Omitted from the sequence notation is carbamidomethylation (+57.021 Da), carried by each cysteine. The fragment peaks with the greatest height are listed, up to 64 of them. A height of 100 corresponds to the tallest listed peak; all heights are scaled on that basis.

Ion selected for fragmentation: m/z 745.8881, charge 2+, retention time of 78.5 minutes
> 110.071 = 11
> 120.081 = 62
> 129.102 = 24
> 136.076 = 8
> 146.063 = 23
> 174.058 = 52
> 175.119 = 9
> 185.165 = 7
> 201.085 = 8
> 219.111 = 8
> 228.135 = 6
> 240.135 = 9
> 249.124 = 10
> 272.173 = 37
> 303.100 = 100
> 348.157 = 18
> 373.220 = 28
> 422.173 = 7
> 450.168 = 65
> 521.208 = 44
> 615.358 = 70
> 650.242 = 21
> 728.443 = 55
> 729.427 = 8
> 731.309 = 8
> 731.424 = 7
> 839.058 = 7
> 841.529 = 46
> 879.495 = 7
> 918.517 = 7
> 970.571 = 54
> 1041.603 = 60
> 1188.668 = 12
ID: [Acetyl]-MEFAELIK[GG]TPR
Conf.: 0.99
Modified residues: acetylation on the N-terminus and a diglycine remnant of ubiquitin on K8
Calculated mass: 1489.7599 Da
Precursor error: +1.2 ppm
Explained intensity: 86%
Backbone bonds with an ion: 10 of 10
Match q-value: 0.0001
Order taken from the database: none
Assignments: 120.081: immonium F | 146.063: a1 | 174.058: b1 | 175.119: y1 | 201.085: int(AE) | 272.173: y2 | 303.100: b2 | 348.157: int(EFA) | 373.220: y3 | 422.173: a3 | 450.168: b3 | 521.208: b4 | 615.358: y4 | 650.242: b5 | 728.443: y5 | 841.529: y6 | 970.571: y7 | 1041.603: y8 | 1188.668: y9

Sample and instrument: This one is from Mus musculus. Sample details: material: macrophages; treatment: interleukin-4; extract: K-ε-GG ubiquitin remnant peptide enrichment. Digestion of the proteins employed trypsin. Peptides were fragmented with HCD and the spectra were recorded on Q Exactive.